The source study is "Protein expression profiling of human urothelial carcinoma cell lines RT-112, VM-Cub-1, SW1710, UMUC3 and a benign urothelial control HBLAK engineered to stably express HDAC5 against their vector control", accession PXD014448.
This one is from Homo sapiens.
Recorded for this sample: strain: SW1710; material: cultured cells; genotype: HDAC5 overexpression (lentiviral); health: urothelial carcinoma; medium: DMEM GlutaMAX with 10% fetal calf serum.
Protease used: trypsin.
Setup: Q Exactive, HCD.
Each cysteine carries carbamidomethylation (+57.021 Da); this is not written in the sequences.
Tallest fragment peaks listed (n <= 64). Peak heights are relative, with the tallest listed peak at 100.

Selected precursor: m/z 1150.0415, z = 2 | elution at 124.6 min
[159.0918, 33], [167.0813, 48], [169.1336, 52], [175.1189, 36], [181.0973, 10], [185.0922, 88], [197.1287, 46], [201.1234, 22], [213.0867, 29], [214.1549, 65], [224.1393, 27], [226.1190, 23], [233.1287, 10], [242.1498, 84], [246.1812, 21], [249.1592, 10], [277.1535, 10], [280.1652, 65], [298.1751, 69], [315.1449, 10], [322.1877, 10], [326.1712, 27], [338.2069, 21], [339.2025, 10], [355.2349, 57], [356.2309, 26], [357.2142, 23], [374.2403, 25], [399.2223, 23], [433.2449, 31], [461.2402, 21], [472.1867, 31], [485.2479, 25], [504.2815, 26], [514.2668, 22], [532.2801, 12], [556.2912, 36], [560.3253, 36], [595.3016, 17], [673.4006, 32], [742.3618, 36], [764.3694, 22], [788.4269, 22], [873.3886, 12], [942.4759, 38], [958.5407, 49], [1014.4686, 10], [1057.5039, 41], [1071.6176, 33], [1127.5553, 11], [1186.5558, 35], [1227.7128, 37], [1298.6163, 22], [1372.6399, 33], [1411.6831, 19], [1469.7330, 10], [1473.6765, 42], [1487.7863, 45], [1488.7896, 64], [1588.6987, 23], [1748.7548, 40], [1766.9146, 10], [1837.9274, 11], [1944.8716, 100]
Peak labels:
m/z 175.12: y1
m/z 322.19: y2
m/z 485.25: y3
m/z 556.29: y4
m/z 742.36: y5
m/z 942.48: y7
m/z 1057.50: y8
m/z 1186.56: y9
m/z 1372.64: y10
m/z 1473.68: y11
m/z 1588.70: y12
m/z 1748.75: y13
m/z 1944.87: y15
m/z 242.15: b2
m/z 355.23: b3
m/z 224.14: b2-H2O
m/z 338.21: b3-NH3
m/z 214.15: a2
m/z 472.19: int. PVCD
m/z 159.09: Imm-W
Ranking:
* QLLPVCDTWEDTVWAYFR (confident)
Modifications: only the fixed ones
Formula: C107H151N25O30S
Monoisotopic mass: 2298.0779 Da
Mass error: -4.1 ppm
Backbone bonds with an ion: 14 of 17
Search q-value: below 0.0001
Protein's organism: Homo sapiens
Order taken from the database: Q1-L2, P4-V5, T12-V13